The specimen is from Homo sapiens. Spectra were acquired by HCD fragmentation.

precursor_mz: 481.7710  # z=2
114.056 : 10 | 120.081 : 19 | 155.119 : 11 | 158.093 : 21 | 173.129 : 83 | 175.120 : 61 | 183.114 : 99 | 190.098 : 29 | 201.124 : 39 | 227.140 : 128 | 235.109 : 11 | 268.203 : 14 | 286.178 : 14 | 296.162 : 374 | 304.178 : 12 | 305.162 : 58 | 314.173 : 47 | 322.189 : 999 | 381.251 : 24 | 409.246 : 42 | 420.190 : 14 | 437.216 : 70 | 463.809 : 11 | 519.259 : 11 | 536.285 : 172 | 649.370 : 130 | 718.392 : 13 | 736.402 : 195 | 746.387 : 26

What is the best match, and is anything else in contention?
(+42.01)-ALSIVDFR
Est. probability: 99%

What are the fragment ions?
175.120: y1, 322.189: y2, 437.216: y3, 536.285: y4, 649.370: y5, 736.402: y6, 114.056: b1, 227.140: b2, 314.173: b3, 158.093: y1-NH3, 304.178: y2-H2O, 305.162: y2-NH3, 420.190: y3-NH3, 519.259: y4-NH3, 718.392: y6-H2O, 296.162: b3-H2O, 409.246: b4-H2O, 286.178: a3, 173.129: LS-CO internal, 183.114: LS-H2O internal, 201.124: LS internal, 120.081: imm. F

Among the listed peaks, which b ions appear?
b1, b2 and b3.

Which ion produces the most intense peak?
The ion at m/z 322.189 is y2, corresponding to the last 2 residues (FR), charge 1+.

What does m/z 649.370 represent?
m/z 649.370 corresponds to y5, i.e. the last 5 residues (IVDFR), charge 1+.